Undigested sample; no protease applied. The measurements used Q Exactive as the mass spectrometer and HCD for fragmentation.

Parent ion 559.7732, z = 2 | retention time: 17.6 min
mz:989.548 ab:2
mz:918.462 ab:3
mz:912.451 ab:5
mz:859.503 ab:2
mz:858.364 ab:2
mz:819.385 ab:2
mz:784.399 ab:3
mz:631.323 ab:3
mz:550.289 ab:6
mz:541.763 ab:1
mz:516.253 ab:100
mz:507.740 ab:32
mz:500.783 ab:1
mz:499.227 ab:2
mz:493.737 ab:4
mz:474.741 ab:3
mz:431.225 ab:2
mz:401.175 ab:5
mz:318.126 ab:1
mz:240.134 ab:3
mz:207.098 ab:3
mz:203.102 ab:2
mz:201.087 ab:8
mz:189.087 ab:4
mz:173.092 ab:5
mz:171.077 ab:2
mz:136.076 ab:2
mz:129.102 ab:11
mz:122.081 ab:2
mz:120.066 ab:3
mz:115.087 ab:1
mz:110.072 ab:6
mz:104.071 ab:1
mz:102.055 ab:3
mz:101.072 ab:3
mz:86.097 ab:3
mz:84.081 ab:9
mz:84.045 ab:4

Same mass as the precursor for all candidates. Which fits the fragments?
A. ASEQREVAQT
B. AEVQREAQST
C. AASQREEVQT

B
b and y ions matched in the spectrum: 1 for A, 7 for B and 1 for C.

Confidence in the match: strong, 90%
Fragment matches:
* 84.045 = immonium E-H2O
* 101.072 = immonium Q
* 102.055 = y1-H2O
* 120.066 = y1
* 173.092 = a2
* 189.087 = y2-H2O
* 201.087 = b2
* 207.098 = y2
* 318.126 = y3-NH3
* 784.399 = b7
* 819.385 = y7
* 912.451 = b8
* 918.462 = y8